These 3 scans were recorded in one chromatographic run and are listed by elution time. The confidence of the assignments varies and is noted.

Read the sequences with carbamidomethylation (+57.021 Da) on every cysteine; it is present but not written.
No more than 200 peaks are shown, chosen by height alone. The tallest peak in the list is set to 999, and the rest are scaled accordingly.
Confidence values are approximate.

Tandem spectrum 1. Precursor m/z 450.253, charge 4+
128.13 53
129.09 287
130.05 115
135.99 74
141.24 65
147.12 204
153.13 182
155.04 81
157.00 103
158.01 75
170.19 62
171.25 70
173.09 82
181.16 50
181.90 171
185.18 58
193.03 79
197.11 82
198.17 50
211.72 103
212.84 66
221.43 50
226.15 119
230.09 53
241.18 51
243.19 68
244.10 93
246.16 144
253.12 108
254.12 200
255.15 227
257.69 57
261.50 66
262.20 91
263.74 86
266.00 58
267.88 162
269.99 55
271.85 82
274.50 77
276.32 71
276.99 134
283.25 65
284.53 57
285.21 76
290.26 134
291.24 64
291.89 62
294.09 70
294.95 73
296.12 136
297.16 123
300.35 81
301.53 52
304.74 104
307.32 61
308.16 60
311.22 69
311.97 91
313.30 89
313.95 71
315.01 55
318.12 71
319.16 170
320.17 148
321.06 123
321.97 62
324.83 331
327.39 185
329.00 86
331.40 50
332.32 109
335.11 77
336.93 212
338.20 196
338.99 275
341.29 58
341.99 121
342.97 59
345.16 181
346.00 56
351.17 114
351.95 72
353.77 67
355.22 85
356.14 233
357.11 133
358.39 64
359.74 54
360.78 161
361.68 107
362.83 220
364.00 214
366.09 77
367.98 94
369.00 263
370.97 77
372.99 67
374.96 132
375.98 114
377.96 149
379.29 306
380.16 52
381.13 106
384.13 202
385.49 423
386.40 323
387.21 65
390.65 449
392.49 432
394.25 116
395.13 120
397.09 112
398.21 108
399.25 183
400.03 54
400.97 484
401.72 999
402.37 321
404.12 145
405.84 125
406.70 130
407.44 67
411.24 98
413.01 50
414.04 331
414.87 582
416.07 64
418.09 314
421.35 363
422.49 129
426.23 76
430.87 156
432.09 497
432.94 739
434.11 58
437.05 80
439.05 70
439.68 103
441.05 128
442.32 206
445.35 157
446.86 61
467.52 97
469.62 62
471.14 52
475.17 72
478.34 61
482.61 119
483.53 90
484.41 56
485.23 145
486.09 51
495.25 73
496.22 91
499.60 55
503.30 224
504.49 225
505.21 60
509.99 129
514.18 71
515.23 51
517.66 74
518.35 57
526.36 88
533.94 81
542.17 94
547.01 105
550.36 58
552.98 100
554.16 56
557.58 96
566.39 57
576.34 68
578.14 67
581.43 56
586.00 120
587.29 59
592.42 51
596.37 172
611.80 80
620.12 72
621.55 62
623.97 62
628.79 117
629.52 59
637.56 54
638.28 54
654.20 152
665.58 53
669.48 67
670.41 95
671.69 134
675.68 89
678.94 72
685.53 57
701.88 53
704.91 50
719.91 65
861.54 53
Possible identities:
#1 RPATST(+79.97)PPRKPSPVVK | 0.15
#2 RPAT(+79.97)STPPRKPSPVVK | 0.10
#3 RPATS(+79.97)TPPRKPSPVVK | 0.10
#4 RPATSTPPRKPS(+79.97)PVVK | 0.05
#5 none of these | 0.60
The doubt is over which residue is modified.
Ion assignments (top candidate): 129.09 a1 or y1-H2O, 147.12 y1, 226.15 a2, 246.16 y2, 254.12 b2, 345.16 y3, 426.23 b4, 442.32 y4, 504.49 y9++, 552.98 y10++

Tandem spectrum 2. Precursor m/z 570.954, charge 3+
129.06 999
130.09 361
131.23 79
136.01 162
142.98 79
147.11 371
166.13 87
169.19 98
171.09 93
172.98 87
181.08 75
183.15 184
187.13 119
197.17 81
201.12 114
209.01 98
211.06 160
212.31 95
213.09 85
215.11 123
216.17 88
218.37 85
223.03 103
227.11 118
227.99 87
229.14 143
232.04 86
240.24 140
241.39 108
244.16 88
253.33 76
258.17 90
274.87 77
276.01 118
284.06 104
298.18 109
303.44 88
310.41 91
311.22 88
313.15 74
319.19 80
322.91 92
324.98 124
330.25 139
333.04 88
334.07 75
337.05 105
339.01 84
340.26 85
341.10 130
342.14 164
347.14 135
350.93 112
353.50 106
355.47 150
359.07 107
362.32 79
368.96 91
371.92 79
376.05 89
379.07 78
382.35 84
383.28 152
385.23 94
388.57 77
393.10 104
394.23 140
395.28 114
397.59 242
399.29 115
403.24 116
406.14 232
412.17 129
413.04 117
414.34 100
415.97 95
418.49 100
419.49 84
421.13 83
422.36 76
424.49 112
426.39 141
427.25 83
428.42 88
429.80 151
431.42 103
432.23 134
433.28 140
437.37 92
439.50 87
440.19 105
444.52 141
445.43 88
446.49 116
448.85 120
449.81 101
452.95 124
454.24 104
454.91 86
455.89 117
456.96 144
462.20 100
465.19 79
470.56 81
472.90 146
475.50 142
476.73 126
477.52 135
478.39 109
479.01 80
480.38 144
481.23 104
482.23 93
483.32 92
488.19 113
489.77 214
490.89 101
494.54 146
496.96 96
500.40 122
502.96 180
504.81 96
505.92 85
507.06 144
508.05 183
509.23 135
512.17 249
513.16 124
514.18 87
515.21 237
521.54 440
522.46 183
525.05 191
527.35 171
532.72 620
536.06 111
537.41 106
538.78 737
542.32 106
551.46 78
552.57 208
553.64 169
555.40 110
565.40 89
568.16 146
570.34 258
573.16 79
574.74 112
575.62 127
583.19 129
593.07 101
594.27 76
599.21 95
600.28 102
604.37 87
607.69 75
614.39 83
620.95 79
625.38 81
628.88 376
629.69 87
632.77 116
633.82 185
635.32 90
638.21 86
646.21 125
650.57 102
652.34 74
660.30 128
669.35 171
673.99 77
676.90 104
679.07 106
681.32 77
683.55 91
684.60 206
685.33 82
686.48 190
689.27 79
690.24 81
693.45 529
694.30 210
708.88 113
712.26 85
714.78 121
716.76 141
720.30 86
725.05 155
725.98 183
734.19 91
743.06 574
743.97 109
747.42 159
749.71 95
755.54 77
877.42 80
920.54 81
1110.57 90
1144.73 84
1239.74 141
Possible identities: unidentified

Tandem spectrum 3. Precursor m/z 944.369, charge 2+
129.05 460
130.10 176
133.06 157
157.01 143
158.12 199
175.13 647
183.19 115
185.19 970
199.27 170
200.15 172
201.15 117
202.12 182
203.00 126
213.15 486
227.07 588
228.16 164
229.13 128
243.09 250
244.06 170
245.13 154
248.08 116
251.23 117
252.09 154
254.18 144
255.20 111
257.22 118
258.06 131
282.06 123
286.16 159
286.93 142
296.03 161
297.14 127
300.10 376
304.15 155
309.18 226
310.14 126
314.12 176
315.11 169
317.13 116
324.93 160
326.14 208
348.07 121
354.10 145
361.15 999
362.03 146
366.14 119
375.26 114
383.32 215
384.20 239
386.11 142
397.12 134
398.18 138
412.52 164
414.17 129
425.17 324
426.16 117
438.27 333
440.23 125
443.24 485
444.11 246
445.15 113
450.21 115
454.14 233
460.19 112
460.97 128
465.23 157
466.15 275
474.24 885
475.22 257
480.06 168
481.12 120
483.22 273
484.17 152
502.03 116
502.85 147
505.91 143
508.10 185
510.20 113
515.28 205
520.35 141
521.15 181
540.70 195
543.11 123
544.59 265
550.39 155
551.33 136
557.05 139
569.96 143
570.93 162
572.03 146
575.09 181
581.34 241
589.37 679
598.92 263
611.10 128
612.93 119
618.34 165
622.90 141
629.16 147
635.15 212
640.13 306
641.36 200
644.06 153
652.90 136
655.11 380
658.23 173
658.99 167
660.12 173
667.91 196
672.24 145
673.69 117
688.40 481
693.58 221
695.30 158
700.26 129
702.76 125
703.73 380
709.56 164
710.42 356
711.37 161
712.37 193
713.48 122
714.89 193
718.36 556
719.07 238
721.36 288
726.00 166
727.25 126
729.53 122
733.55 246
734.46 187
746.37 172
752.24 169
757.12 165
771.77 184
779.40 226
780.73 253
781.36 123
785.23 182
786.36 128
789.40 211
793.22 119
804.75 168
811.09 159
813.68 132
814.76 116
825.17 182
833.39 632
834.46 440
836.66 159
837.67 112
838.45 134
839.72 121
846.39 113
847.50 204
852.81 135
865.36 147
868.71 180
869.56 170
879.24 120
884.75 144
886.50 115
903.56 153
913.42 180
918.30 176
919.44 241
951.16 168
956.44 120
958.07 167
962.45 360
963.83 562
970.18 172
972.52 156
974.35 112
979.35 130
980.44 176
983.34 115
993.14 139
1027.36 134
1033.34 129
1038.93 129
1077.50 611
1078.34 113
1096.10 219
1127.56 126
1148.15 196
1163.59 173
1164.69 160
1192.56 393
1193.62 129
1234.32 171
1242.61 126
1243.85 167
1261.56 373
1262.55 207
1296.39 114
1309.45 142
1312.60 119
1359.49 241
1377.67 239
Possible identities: no reliable match

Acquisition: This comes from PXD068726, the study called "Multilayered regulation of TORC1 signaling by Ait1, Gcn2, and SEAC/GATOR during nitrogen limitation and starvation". Origin (species): Saccharomyces cerevisiae. Cleavage enzyme: trypsin. Spectra were acquired on Orbitrap Fusion Lumos. Low-resolution MS/MS; allow 0.5 m/z on fragment masses.